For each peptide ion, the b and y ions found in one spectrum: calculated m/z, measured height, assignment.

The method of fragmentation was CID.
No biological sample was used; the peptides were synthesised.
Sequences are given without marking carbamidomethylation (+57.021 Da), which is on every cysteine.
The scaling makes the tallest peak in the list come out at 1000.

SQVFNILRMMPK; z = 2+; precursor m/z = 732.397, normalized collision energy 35
<peaks>
1220.628 | 1000 <b10>
244.166 | 209 <y2>
479.777 | 161 <b8^2+>
1149.627 | 134 <y9>
624.851 | 133 <y10^2+>
775.432 | 132 <y6>
1089.587 | 126 <b9>
662.348 | 116 <y5>
1002.559 | 116 <y8>
958.547 | 101 <b8>
689.362 | 76 <b6>
575.317 | 68 <y9^2+>
1248.696 | 64 <y10>
888.516 | 58 <y7>
315.166 | 48 <b3>
375.206 | 43 <y3>
659.344 | 40 <b11^2+>
506.247 | 39 <y4>
545.297 | 35 <b9^2+>
216.098 | 25 <b2>
576.278 | 23 <b5>
462.235 | 23 <b4>
610.818 | 18 <b10^2+>
501.783 | 15 <y8^2+>
802.446 | 12 <b7>
1317.681 | 12 <b11>
388.219 | 4 <y6^2+>
</peaks>

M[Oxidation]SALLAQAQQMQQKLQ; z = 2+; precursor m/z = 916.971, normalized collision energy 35
<peaks>
843.937 | 1000 <b15^2+>
787.395 | 430 <b14^2+>
1301.663 | 191 <y11>
1189.570 | 178 <b11>
1445.688 | 155 <b13>
775.413 | 140 <y6>
1102.567 | 136 <y9>
1317.629 | 136 <b12>
1058.530 | 124 <b10>
1230.626 | 124 <y10>
644.373 | 123 <y5>
516.269 | 119 <y8^2+>
516.314 | 119 <y4>
731.376 | 114 <b7>
802.413 | 107 <b8>
532.280 | 91 <b5>
388.255 | 90 <y3>
603.317 | 85 <b6>
1031.530 | 84 <y8>
930.471 | 66 <b9>
903.472 | 63 <y7>
1414.747 | 59 <y12>
419.196 | 48 <b4>
1573.782 | 43 <b14>
799.938 | 32 <y14^2+>
306.112 | 30 <b3>
764.419 | 18 <y13^2+>
1527.831 | 17 <y13>
1686.867 | 16 <b15>
707.877 | 14 <y12^2+>
260.160 | 9 <y2>
651.335 | 8 <y11^2+>
551.787 | 3 <y9^2+>
1598.868 | 1 <y14>
1685.900 | 1 <y15>
</peaks>

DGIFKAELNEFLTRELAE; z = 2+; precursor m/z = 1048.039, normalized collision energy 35
<peaks>
990.525 | 1000 <y17^2+>
974.512 | 813 <b17^2+>
1534.775 | 730 <y13>
831.457 | 558 <y7>
831.938 | 558 <y14^2+>
1221.611 | 518 <y10>
1463.738 | 470 <y12>
882.452 | 440 <b15^2+>
938.994 | 438 <b16^2+>
1334.695 | 424 <y11>
978.525 | 353 <y8>
718.373 | 313 <y6>
905.473 | 276 <y15^2+>
632.340 | 200 <b6>
874.467 | 196 <b8>
1107.568 | 189 <y9>
617.325 | 178 <y5>
761.383 | 164 <b7>
817.930 | 121 <b14^2+>
1662.870 | 116 <y14>
1377.705 | 106 <b12>
561.303 | 96 <b5>
1117.552 | 92 <b10>
433.208 | 72 <b4>
1264.621 | 70 <b11>
1478.753 | 67 <b13>
988.510 | 64 <b9>
739.880 | 63 <b13^2+>
962.015 | 63 <y16^2+>
732.372 | 50 <y12^2+>
1634.854 | 30 <b14>
1809.938 | 14 <y15>
554.288 | 13 <y9^2+>
461.224 | 10 <y4>
689.356 | 8 <b12^2+>
611.309 | 8 <y10^2+>
1763.896 | 7 <b15>
332.182 | 6 <y3>
559.280 | 5 <b10^2+>
1876.980 | 4 <b16>
1948.017 | 2 <b17>
</peaks>